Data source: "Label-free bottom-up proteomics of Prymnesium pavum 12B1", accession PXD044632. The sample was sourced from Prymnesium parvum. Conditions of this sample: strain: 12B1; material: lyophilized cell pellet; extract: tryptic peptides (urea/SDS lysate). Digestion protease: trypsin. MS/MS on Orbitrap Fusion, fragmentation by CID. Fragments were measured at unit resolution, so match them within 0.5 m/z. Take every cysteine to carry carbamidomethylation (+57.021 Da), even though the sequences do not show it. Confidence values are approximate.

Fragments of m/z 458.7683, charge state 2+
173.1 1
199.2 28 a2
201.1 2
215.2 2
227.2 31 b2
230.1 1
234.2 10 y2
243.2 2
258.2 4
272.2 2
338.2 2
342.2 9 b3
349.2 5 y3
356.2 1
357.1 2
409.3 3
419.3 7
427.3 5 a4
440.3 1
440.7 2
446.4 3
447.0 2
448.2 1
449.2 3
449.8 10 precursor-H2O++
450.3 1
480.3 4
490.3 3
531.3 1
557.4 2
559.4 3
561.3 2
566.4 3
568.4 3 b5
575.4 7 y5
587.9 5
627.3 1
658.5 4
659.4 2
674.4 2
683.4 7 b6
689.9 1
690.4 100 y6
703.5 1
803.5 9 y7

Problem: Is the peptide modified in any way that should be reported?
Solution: None.

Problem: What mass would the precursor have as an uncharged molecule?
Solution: That works out to 915.522 Da: (m/z − 1.00728) × 2.

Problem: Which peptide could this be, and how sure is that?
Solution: ILDILDSK (confidence 0.98)